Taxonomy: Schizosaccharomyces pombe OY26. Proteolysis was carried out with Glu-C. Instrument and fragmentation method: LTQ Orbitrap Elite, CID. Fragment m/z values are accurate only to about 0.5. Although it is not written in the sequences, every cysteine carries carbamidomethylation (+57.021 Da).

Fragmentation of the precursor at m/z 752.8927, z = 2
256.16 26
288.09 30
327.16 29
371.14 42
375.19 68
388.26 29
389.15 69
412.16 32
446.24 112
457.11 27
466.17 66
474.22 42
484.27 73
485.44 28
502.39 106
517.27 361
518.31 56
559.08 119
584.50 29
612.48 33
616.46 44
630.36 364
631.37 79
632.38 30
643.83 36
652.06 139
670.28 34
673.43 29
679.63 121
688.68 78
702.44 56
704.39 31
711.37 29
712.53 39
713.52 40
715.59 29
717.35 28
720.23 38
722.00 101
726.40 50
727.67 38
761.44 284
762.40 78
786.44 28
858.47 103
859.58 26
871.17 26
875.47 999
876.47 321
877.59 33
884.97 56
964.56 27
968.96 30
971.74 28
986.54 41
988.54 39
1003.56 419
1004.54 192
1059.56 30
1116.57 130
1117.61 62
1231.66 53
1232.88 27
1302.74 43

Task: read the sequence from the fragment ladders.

The precursor's neutral mass is 1503.771 Da, given m/z 752.8927 and charge 2+.

y ladder from the C-terminus, baseline water + proton = 19.018:
y(n) 375.19: +356.17 = an unread stretch
y(n) 446.24: +71.05 = A
y(n) 517.27: +71.03 = A
y(n) 761.44: +244.17 = a gap, perhaps D + E, or F + P, or L/I + M, or M(+15.99) + P
y(n) 875.47: +114.03 = N
y(n) 1003.56: +128.09 = K/Q
y(n) 1116.57: +113.01 = L/I
y(n) 1231.66: +115.09 = D
y(n) 1302.74: +71.08 = A
Taking the last y ion from MH+ leaves 202.04 = a gap, perhaps A + M, or D + S, or T + T

b ladder, starting at 1.007 for a proton, read from the N-terminus:
b(n) 389.15: +388.14 = an unread stretch
b(n) 988.54: +599.39 = an unread stretch
b(n) 1059.56: +71.02 = A

From these steps alone: [202.04]ADL(K/Q)N[244.17]AA[356.17]. L is written for L/I.

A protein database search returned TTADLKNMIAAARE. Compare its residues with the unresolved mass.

The gap of 202.04 is TT, calculated 202.095.
The gap of 244.17 is MI, calculated 244.125.
The gap of 356.17 is ARE, calculated 356.181.
Total: 1503.772 Da calculated, 1503.771 Da from the precursor.

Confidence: 99%
Ions assigned: y3 375.19 | y4 446.24 | y5 517.27 | y7 761.44 | y8 875.47 | y9 1003.56 | y10 1116.57 | y10^2+ 559.08 | y11 1231.66 | y11^2+ 616.46 | y12 1302.74 | y12^2+ 652.06 | y13^2+ 702.44 | b4 389.15 | b9 988.54 | b10 1059.56 | b13^2+ 679.63 | y9-17 986.54 | b3-18 256.16 | b4-18 371.14 | b5-18 484.27 | b7-18 726.40 | a5 474.22 | b5 or y9^2+ 502.39 | y6 or b6 630.36 | y8-17 or b8-17 858.47 | b5-18 M+1 485.44 | y5 M+1 518.31 | y7 M+1 762.40 | y8 M+1 876.47 | y9 M+1 1004.54 | y10 M+1 1117.61